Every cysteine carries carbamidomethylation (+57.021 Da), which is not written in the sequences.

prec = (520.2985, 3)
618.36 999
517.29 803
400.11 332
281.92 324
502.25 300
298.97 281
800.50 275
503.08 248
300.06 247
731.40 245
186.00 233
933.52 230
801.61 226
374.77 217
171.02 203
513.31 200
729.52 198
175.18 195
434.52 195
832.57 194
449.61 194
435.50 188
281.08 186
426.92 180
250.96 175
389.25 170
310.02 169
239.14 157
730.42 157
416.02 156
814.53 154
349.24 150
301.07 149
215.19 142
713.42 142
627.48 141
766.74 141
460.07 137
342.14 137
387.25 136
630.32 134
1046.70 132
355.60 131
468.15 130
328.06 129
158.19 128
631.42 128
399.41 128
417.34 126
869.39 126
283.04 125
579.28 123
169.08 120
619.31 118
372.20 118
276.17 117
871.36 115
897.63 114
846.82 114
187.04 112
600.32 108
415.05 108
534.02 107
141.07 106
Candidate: NADVILTTLTGALTR [confident, 99%]
Modifications: none
Error: +0.7 ppm
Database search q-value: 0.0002
Observed mass: 1557.874 Da
Assigned peaks: [(618.36, "y(6)"), (517.29, "y(5)"), (400.11, "b(4)"), (731.40, "y(7)"), (186.00, "b(2)"), (933.52, "y(9)"), (513.31, "b(5)"), (175.18, "y(1)"), (832.57, "y(8)"), (389.25, "y(3)"), (1046.70, "y(10)"), (169.08, "b(2)-17"), (619.31, "y(6) M+1"), (372.20, "y(3)-17 or a(4)"), (276.17, "y(2)"), (600.32, "y(6)-18"), (415.05, "b(8)(2+)")]

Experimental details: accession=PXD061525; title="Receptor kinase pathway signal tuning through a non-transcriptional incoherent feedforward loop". Taxonomy: Arabidopsis thaliana. Conditions of this sample: treatment: CLE45 peptide; material: roots; dose: 20 nM; time: 3 h treatment; extract: anti-GFP immunoprecipitate, gel lane 15-250 kDa. Protein cleavage by trypsin. Data acquired on Orbitrap Fusion. Expect fragment mass errors of up to 0.5 m/z.